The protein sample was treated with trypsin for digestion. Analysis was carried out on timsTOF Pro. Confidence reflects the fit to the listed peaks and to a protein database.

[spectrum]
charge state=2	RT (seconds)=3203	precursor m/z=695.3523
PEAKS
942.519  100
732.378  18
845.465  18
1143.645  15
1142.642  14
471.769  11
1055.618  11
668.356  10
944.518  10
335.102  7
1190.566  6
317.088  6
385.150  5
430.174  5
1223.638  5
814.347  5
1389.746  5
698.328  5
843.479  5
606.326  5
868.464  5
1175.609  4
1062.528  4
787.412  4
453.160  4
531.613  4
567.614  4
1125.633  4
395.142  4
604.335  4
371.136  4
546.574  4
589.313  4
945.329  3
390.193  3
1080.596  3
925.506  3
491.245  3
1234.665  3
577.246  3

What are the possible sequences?
SC[Carbamidomethyl]SLPIGALTDQK - very high, 99%

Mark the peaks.
317.09 = b3-H2O | 335.10 = b3 | 390.19 = y3 | 430.17 = b4-H2O | 471.77 = y9²⁺ | 491.25 = y4 | 604.34 = y5 | 732.38 = y7 | 845.47 = y8 | 925.51 = y9-NH3 | 942.52 = y9 | 1055.62 = y10 | 1125.63 = y11-NH3 | 1142.64 = y11 | 1143.65 = y11+i

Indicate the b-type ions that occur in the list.
b3.

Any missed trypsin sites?
No missed cleavages.